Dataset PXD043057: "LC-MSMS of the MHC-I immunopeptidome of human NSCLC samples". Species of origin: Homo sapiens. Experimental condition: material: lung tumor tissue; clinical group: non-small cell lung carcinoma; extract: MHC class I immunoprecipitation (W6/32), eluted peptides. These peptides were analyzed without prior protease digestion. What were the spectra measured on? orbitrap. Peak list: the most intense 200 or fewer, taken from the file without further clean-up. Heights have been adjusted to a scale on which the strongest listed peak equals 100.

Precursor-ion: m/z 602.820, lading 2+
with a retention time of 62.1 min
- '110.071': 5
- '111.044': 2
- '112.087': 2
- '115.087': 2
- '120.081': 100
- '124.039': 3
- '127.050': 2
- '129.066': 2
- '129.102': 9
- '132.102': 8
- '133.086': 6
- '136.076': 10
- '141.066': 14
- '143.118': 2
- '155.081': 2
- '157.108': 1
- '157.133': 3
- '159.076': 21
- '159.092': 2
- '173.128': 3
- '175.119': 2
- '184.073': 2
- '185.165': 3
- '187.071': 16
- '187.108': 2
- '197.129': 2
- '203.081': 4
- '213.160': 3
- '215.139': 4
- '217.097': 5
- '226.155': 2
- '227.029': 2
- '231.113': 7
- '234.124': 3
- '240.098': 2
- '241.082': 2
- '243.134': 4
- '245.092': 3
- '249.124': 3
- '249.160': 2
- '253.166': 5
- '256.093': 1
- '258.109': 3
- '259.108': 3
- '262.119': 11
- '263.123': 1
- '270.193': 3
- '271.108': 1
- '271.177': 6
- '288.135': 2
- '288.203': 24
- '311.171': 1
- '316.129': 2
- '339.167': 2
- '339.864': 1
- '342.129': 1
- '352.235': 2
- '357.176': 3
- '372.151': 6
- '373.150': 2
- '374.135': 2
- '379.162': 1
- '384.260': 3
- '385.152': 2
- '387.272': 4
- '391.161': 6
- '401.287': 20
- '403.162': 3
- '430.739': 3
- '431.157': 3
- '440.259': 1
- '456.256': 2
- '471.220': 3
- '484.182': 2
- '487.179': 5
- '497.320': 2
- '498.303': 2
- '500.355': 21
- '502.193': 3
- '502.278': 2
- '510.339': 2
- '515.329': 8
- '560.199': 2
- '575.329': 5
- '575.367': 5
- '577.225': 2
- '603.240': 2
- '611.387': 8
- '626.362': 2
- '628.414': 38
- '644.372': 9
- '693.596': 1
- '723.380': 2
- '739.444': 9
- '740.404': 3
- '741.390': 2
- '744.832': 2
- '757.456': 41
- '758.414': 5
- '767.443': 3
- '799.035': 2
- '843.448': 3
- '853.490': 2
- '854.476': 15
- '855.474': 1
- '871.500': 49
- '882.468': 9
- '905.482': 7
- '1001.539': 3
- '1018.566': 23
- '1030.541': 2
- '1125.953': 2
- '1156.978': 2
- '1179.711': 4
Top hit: GEFNEQVLRL
Estimated probability: 99%
Other possibilities: none close
Mods: none
Backbone bonds with an ion: 8 of 9
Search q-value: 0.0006
Protein match: Serine/threonine-protein kinase SIK2 (SIK2, Q9H0K1)
Position in protein: 294-303
Taxon: Homo sapiens
Measured neutral mass: 1203.625 Da
Residues the ladder does not order: G1-E2
Peak annotations: imm. R-NH3 at 112.087; imm. F at 120.081; y1 at 132.102; a2 at 159.076; int(VL-CO) at 185.165; b2 at 187.071; int(VL) at 213.160; int(FN-CO) at 234.124; int(EQ-H2O) at 240.098; int(EQ) at 258.109; int(FN) at 262.119; int(FN) iso1 at 263.123; y2-H2O at 270.193; y2-NH3 at 271.177; y2 at 288.203; b3-H2O at 316.129; int(EQV-H2O) at 339.167; int(EQV) at 357.176; int(NEQ) at 372.151; int(EFN-H2O) at 373.150; y3-NH3 at 384.260; int(EFN) at 391.161; y3 at 401.287; b4-NH3 at 431.157; int(NEQV) at 471.220; int(QVLR) at 497.320; y4 at 500.355; b5-NH3 at 560.199; b5 at 577.225; y5-NH3 at 611.387; y5 at 628.414; y6-H2O at 739.444; y6 at 757.456; y7-H2O at 853.490; y7-NH3 at 854.476; y7-NH3 iso1 at 855.474; y7 at 871.500; y8-NH3 at 1001.539; y8 at 1018.566